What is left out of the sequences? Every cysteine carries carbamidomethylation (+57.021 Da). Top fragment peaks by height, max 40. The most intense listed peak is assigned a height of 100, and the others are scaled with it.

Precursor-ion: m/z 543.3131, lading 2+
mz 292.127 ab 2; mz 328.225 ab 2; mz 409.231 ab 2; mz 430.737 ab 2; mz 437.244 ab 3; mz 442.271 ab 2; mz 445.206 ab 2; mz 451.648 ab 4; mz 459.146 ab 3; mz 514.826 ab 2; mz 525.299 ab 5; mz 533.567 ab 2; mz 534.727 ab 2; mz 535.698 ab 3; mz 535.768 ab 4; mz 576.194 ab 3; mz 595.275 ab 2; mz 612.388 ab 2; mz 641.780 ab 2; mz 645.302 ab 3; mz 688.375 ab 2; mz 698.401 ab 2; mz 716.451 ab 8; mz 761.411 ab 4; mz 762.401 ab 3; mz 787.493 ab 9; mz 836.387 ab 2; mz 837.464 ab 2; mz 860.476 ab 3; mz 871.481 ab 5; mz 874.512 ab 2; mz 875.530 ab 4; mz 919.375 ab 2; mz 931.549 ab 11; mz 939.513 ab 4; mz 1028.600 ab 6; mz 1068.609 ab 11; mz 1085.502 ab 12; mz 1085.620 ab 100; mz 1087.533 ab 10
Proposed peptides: {"GPGSAK[+86.0368]ELIK": "75%", "GPGSAKELIK[+86.0368]": "10%"}
The site of the modification is ambiguous.
Identified fragments, taking the likeliest candidate:
ion	m/z
y5	716.45
y6	787.49
y7	874.51
y8	931.55
y9	1028.60
b9	939.51
prec	1085.62

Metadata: The sample was obtained from Mus musculus. Sample details: material: kidney. The peptides come from proteins digested with trypsin. Acquired on timsTOF Pro. Processing: isotope clusters collapsed and converted to charge 1; other peaks left as measured.